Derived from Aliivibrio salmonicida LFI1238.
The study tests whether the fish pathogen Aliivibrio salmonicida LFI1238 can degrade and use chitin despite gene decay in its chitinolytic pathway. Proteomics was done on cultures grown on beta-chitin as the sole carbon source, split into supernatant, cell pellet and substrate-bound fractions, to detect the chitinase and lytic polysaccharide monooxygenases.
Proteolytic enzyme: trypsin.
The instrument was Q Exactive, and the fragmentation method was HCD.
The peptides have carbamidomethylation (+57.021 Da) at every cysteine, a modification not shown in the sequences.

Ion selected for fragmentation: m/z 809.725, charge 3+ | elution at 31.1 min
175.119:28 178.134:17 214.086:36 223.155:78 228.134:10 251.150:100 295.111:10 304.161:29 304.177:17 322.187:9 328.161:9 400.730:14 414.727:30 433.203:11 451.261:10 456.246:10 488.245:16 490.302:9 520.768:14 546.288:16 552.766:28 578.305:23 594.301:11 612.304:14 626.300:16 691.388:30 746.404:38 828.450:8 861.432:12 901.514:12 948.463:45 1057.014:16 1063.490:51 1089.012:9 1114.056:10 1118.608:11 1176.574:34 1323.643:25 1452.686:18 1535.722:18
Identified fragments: y1+ at 175.119, a2+ at 223.155, b2+ at 251.150, y2+ at 304.161, b3-H2O+ at 304.177, b3+ at 322.187, internal AQQ at 328.161, b7++ at 414.727, y3+ at 433.203, b8++ at 488.245, y4+ at 546.288, b9++ at 552.766, b5+ at 578.305, b10++ at 626.300, b6+ at 691.388, y6+ at 746.404, b7+ at 828.450, y7+ at 861.432, y8+ at 948.463, y18-CH4SO++ at 1057.014, y9+ at 1063.490, y18++ at 1089.012, y10+ at 1176.574, y11+ at 1323.643, y12+ at 1452.686, y13-CH4SO+ at 1535.722
Top candidate: HLAQQLHM[Oxidation]EFLDSDTVIEER
Estimated confidence: 99%
Share of listed intensity explained: 79%
Protein's organism: Aliivibrio salmonicida
Order not fixed by the main ion series: H1-L2, T15-V16